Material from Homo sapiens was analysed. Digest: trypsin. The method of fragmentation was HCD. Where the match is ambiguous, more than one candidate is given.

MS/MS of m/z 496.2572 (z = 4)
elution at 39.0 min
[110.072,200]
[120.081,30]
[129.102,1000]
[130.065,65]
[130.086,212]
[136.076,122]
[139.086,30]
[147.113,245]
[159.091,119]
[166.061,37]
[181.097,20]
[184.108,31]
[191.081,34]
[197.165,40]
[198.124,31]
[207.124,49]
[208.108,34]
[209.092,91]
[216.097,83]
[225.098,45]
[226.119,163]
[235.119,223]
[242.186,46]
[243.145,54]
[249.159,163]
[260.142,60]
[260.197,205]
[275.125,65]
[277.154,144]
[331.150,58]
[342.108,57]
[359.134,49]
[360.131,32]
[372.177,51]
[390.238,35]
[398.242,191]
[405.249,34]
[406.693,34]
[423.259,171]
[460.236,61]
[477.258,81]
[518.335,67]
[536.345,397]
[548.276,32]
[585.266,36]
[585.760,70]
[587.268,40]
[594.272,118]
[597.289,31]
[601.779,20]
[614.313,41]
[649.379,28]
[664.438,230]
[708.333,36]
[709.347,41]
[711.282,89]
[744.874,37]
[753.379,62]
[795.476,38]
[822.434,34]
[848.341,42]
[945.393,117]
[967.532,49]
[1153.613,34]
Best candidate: KNPHHSQWGDMKLYLK (0.99)
Mods: none
Chemical formula: C90H136N26O23S
Precursor mass error: +0.2 ppm
Explained intensity: 84%
Cleavages seen: 12 of 15
Protein match: DNA repair protein complementing XP-A cells (XPA, P23025)
Location: 168-183
Taxon: Homo sapiens
Stretches of unproven order: K1-N2, S6-Q7, G9-D10
Peak identities: y1+ 147.113; y2+ 260.197; y3+ 423.259; y4+ 536.345; y5+ 664.438; y6+ 795.476; y6++ 398.242; y8+ 967.532; y9+ 1153.613; y12++ 753.379; y13+++ 548.276; b2+ 243.145; b4+ 477.258; b5+ 614.313; b10++ 594.272; y1-H2O+ 129.102; y1-NH3+ 130.086; y2-H2O+ 242.186; y3-H2O+ 405.249; y4-H2O+ 518.335; y12-NH3++ 744.874; b2-NH3+ 226.119; b4-NH3+ 460.236; b5-NH3+ 597.289; b7-NH3++ 406.693; b10-H2O++ 585.266; b10-NH3++ 585.760; internal PH-CO 207.124; internal SQ 216.097; internal HS 225.098; internal PH 235.119; internal LY-CO 249.159; internal MK 260.142; internal HH 275.125; internal LY 277.154; internal WGD 359.134; internal PHH 372.177; internal LYL 390.238; internal PHHSQ 587.268; immonium H 110.072; immonium Y 136.076; immonium W 159.091